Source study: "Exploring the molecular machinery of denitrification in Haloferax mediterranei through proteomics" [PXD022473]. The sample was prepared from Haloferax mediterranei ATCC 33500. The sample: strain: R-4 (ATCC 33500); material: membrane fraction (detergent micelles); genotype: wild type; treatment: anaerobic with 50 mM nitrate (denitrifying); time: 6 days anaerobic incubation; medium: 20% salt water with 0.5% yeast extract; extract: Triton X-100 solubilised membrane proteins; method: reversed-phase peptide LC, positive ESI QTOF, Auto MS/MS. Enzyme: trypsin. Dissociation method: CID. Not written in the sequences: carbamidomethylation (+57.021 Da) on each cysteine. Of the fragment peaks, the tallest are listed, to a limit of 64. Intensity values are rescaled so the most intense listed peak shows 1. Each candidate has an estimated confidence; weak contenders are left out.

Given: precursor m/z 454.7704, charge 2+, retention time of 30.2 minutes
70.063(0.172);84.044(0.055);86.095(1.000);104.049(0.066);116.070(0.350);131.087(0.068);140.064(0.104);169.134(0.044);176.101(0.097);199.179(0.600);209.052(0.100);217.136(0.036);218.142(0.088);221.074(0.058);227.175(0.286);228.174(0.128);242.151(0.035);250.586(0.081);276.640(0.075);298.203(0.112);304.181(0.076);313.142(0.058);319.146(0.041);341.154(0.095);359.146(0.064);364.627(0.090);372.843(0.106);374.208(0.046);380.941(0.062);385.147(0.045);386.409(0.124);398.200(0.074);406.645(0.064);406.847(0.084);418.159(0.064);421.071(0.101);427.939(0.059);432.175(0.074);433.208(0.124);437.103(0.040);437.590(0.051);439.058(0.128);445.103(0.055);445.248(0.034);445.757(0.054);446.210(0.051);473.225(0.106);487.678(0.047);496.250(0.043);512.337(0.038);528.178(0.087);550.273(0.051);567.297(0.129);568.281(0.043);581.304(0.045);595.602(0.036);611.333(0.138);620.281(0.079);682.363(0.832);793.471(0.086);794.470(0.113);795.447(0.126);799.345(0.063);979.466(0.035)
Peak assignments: 70.063: immonium P | 86.095: immonium L/I | 116.070: y1 | 199.179: a2 | 227.175: b2 | 242.151: internal-LAG | 398.200: y4 | 445.757: prec-H2O^2 | 611.333: y6 | 682.363: y7 | 793.471: b8 | 795.447: y8
What it could be:
1. ILAGRPNAP - fairly high
Modified residues: none | Elemental formula: C40H69N13O11 | Matched intensity: 50% | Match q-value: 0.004 | Residues the ladder does not order: G4-R5, P6-A8